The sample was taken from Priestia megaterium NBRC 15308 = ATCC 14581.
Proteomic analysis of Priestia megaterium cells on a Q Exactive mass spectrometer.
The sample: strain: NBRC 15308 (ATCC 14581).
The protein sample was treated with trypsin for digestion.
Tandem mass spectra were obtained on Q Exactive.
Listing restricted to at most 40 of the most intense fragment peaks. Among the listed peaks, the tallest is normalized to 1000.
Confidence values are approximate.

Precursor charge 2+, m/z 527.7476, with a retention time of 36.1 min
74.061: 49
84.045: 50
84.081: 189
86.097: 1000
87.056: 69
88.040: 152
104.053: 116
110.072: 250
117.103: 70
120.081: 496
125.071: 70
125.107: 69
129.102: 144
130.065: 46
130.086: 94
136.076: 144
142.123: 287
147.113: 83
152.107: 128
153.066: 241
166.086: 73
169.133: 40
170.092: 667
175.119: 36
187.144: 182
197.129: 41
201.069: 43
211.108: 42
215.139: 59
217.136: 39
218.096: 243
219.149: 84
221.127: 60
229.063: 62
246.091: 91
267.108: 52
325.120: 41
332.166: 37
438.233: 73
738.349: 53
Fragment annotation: y1 147.113, y4 438.233, b2 246.091, y1-H2O 129.102, y1-NH3 130.086, y4-NH3++ 211.108, b2-NH3 229.063, a1 87.056, a2 218.096, imm E-H2O 84.045, imm K-NH3 84.081, imm L/I 86.097, imm M 104.053, imm Y 136.076
Putative peptide: NMLEEAGYK (90%)
Calculated mass: 1053.4801 Da; Intensity explained: 42%; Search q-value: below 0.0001; Source protein: Dihydrofolate synthase/folylpolyglutamate synthase (folC, A0A0B6AN96); Residues: 61-69; Observed mass: 1053.481 Da